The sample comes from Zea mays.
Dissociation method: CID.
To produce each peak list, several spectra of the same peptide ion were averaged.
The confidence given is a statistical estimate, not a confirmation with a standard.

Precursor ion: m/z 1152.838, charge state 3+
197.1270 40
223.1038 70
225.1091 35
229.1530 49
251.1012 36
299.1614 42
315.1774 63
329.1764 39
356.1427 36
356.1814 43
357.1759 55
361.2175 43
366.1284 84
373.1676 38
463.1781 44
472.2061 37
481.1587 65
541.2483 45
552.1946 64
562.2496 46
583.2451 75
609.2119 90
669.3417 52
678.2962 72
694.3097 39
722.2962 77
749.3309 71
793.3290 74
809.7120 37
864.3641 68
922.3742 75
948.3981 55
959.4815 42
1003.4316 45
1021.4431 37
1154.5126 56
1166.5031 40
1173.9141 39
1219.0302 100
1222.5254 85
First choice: SYDDAGLAEVPAWWKGQC[+57.0215]EAGPGFDASAAC[+57.0215]NR, probability 90%
Mods: carbamidomethylation on C18 and carbamidomethylation on C30
Share of listed intensity explained: 67%
Bond coverage: 15 of 31
Annotation: 678.30 = y6 | 749.33 = y7 | 864.36 = y8 | 583.25 = y11++ | 1222.53 = y12 | 948.40 = y18++ | 251.10 = b2 | 366.13 = b3 | 481.16 = b4 | 552.19 = b5 | 609.21 = b6 | 722.30 = b7 | 793.33 = b8 | 922.37 = b9 | 1021.44 = b10 | 1003.43 = b10-H2O | 223.10 = a2 | 694.31 = a7 | 197.13 = internal VP | 315.18 = internal WK | 357.18 = internal DAGL | 373.17 = internal WW | 541.25 = internal PAWW | 669.34 = internal PAWWK